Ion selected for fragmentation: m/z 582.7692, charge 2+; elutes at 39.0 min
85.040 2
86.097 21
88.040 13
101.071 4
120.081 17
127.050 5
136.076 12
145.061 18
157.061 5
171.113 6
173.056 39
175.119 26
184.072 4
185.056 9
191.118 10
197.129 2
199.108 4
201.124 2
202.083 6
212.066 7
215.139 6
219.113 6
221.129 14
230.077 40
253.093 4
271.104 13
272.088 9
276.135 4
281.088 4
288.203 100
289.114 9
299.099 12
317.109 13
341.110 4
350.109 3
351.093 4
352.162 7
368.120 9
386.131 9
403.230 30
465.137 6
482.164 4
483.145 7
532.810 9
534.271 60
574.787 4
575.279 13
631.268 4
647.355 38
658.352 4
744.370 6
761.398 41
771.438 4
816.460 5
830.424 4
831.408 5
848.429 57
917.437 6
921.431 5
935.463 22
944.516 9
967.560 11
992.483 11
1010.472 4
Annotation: imm. L/I = 86.097, a_1 = 88.040, a_2 = 145.061, b_2 = 173.056, y_1 = 175.119, a_3 = 202.083, b_3-H2O = 212.066, b_3 = 230.077, y_2 = 288.203, a_4 = 289.114, b_4-H2O = 299.099, b_4 = 317.109, b_5-H2O = 386.131, y_3 = 403.230, y_4 = 534.271, b_7 = 631.268, y_5 = 647.355, y_6-NH3 = 744.370, y_6 = 761.398, y_7-H2O = 830.424, y_7-NH3 = 831.408, y_7 = 848.429, y_8 = 935.463, y_9 = 992.483
Hits:
* DGGSSNLMDLR, probability 0.99
PTMs: none | Monoisotopic mass: 1163.5241 Da | Mass error: -0.2 ppm | Cleavages seen: 9 of 10 | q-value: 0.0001 | Order not shown by the fragments: D1-G2

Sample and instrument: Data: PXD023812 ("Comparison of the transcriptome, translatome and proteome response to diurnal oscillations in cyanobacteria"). Sample species: Synechocystis sp. PCC 6803 substr. GT-I. Sample conditions: strain: PCC 6803 substrain GT-I; material: cells; medium: BG-11; setting: turbidostat photobioreactor, artificial day-night light regime, 7% CO2. Digestion of the proteins employed trypsin. Data were collected with HCD fragmentation on Q Exactive HF.